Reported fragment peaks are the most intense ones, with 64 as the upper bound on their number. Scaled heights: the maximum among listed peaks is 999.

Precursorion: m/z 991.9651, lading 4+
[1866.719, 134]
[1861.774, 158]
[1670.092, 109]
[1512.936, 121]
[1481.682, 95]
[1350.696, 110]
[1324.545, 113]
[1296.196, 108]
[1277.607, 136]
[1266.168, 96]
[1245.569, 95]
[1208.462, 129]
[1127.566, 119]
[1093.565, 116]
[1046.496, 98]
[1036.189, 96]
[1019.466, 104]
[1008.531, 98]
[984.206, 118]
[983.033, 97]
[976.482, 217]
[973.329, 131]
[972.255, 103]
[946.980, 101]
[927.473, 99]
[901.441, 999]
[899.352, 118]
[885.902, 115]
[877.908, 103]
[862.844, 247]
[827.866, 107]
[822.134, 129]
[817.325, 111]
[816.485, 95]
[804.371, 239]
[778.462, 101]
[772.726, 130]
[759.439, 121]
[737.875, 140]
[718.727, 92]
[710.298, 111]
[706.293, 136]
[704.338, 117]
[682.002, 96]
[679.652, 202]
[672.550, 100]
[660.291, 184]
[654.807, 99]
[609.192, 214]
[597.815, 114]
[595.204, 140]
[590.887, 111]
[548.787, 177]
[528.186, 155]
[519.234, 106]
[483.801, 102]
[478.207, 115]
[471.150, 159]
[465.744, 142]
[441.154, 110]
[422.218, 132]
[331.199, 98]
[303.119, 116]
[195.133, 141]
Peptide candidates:
1. KFEAGFTAGVNDVSEDIDVLSSYVGSFNDPSAGQSQAR [low, 60%]
Observed mass: 3963.831 Da
Marked peaks: y9 = 901.441 | y12 = 1277.607 | y17 2+ = 885.902 | b10 = 1008.531

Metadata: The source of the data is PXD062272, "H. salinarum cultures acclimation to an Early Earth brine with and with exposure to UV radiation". This sample is of Halobacterium salinarum NRC-1 origin. Sample conditions: strain: NRC-1; material: cell envelope extract; extract: cell envelope proteins, tryptic digest. Cleaved with trypsin. Source instrument: maXis.